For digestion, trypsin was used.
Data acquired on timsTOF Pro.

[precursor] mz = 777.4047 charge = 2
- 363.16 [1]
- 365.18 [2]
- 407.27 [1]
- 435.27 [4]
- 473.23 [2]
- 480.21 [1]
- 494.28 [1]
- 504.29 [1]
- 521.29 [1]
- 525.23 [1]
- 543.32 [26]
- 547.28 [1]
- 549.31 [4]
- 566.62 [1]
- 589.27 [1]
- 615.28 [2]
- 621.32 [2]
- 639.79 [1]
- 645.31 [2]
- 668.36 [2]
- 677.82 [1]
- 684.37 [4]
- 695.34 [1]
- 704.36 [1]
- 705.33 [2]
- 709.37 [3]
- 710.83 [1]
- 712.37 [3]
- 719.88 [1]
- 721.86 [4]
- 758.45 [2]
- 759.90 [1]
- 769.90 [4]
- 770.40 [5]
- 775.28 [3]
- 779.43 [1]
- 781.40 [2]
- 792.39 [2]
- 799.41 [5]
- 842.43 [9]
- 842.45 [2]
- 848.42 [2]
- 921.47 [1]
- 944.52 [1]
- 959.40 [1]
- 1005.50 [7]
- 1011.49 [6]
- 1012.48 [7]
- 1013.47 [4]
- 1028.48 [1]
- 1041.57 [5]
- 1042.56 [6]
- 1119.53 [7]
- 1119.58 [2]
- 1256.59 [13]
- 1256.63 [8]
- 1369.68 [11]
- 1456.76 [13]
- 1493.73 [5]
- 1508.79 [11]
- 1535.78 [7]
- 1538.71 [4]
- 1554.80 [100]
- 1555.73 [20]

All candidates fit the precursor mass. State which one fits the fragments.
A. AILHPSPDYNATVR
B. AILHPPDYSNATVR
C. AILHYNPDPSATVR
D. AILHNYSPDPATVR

AILHNYSPDPATVR, choice D. b and y ions matched: 4 for A, 4 for B, 6 for C and 11 for D.

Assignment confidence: 99%
Fragment matches: 543.32 [y5] | 842.43 [y8 +SPD] | 1005.50 [y9 +Y] | 1119.53 [y10 +N] | 1256.59 [y11 +H] | 1369.68 [y12 +L] | 435.27 [b4] | 549.31 [b5 +N] | 712.37 [b6 +Y] | 799.41 [b7 +S] | 1011.49 [b9 +PD] | 695.34 [b6-NH3] | 781.40 [b7-H2O]